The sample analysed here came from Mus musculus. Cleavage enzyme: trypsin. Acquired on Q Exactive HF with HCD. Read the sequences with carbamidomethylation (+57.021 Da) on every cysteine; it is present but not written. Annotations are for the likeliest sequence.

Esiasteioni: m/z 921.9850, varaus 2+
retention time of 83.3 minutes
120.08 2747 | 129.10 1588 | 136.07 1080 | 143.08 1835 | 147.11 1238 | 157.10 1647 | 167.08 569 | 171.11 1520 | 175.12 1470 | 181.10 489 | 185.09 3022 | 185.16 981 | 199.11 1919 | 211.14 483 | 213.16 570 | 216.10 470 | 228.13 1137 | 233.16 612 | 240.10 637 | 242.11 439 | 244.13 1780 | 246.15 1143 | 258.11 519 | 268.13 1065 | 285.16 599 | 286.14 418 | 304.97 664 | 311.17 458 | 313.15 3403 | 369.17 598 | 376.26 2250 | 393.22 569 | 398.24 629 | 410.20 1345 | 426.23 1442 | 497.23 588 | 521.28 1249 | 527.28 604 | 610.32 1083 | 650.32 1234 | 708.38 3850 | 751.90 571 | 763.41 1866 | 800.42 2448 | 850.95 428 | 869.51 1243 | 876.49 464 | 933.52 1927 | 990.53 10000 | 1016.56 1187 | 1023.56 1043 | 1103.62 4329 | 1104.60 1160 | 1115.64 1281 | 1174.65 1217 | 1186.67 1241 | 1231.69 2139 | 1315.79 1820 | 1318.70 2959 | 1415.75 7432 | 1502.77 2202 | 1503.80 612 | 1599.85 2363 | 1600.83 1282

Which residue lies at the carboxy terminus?
Arginine, symbol R.

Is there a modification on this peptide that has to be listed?
No, there is none to report.

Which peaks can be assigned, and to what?
120.08 -> immonium F; 143.08 -> b2; 157.10 -> internal PS-CO; 167.08 -> internal PS-H2O; 171.11 -> internal IG; 175.12 -> y1; 181.10 -> internal TP-H2O; 185.09 -> internal PS; 199.11 -> internal TP; 216.10 -> internal SGA; 228.13 -> internal IGG; 240.10 -> internal EQ-H2O; 242.11 -> internal PSG; 244.13 -> b3; 246.15 -> y2; 258.11 -> internal EQ; 268.13 -> internal TPS-H2O; 286.14 -> internal TPS; 313.15 -> internal PSGA; 369.17 -> internal PSPS; 393.22 -> y3; 410.20 -> b5-H2O; 426.23 -> internal PSGAI; 497.23 -> internal PSPSGA; 521.28 -> y4; 650.32 -> y5; 708.38 -> y14(2+); 751.90 -> y15(2+); 763.41 -> y6; 800.42 -> y16(2+); 850.95 -> y17(2+); 876.49 -> y7; 933.52 -> y8; 990.53 -> y9; 1103.62 -> y10; 1174.65 -> y11; 1231.69 -> y12; 1318.70 -> y13; 1415.75 -> y14; 1502.77 -> y15; 1599.85 -> y16

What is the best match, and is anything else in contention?
* AATPSPSGAIGGLLEQFAR: 99%

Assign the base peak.
The signal at m/z 990.53 is annotated y9: the last 9 residues (GGLLEQFAR), charge 1+.

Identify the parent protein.
Phosphatidylinositol-3,5-bisphosphate 3-phosphatase MTMR14 (Mtmr14, Q8VEL2), residues 618 to 636.

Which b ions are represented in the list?
b2 and b3.

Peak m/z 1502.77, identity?
Ion y15 is the peak at m/z 1502.77: the last 15 residues (SPSGAIGGLLEQFAR), charge 1+.